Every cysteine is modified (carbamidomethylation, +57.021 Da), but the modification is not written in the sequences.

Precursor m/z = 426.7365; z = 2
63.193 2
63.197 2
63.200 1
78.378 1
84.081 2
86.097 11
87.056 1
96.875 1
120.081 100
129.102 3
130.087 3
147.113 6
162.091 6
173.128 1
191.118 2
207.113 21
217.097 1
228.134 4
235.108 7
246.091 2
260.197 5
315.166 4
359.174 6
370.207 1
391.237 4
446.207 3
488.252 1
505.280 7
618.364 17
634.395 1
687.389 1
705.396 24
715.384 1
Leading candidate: FSLNMLK [99%]
Elemental formula: C39H65N9O10S
Matched intensity: 92%
Bond coverage: 6 of 6
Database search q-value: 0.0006
Precursor neutral mass: 851.458 Da
Stretches of unproven order: none
Labelled peaks:
* 147.113 = y(1)
* 260.197 = y(2)
* 391.237 = y(3)
* 505.280 = y(4)
* 618.364 = y(5)
* 705.396 = y(6)
* 235.108 = b(2)
* 129.102 = y(1)-H2O
* 130.087 = y(1)-NH3
* 488.252 = y(4)-NH3
* 687.389 = y(6)-H2O
* 217.097 = b(2)-H2O
* 207.113 = a(2)
* 228.134 = int. LN
* 246.091 = int. NM
* 315.166 = int. SLN
* 359.174 = int. LNM
* 446.207 = int. SLNM
* 84.081 = immonium K-NH3
* 86.097 = immonium L/I
* 87.056 = immonium N
* 120.081 = immonium F

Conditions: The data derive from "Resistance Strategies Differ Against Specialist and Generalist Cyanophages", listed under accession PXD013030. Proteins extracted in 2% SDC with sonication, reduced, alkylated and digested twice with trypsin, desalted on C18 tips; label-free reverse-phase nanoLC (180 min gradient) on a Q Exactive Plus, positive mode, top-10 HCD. Sample details: organism: Synechococcus; treatment: cyanophage infection. Proteins were cut into peptides with trypsin. Dissociation method: HCD.